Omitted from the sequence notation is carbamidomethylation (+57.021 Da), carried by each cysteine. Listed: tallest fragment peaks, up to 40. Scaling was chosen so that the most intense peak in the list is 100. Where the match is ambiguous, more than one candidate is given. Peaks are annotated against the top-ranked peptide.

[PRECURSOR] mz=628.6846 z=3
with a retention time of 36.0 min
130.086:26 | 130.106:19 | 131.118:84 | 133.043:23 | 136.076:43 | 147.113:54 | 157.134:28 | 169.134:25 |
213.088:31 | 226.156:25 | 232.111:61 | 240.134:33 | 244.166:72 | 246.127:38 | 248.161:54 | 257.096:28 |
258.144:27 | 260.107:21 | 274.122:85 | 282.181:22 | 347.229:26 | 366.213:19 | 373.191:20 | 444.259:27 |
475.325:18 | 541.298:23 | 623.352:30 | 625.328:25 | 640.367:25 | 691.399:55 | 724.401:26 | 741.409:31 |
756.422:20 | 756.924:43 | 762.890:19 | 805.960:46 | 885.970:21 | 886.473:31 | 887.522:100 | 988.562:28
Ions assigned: 887.522 (y(8)), 274.122 (b(2)), 232.111 (internal CV-CO), 691.399 (y(6)), 147.113 (y(1)), 248.161 (y(2)), 805.960 (y(14)(2+)), 246.127 (a(2)), 240.134 (internal EK-H2O), 886.473 (y(15)(2+) isotope), 623.352 (y(11)(2+)), 988.562 (y(9)), 444.259 (y(8)(2+)), 258.144 (internal EK), 130.086 (y(1)-NH3), 347.229 (y(3)), 640.367 (internal PVSEKV), 133.043 (immonium C(cam)), 541.298 (internal PVSEK), 885.970 (y(15)(2+)), 260.107 (internal CV), 756.422 (y(13)(2+)), 373.191 (b(3)), 366.213 (internal VLH[+15.9949]), 475.325 (y(4))
Candidate: LCVLH[+15.9949]EKTPVSEKVTK
Confidence: 70%
Measured neutral mass: 1883.032 Da

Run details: The sample analysed here came from Bos taurus. Conditions of this sample: material: commercial serum albumin preparation; commercial source: Sigma-Aldrich; extract: reduced, carbamidomethylated, trypsin digest. For digestion, trypsin was used. Setup: Q Exactive, HCD.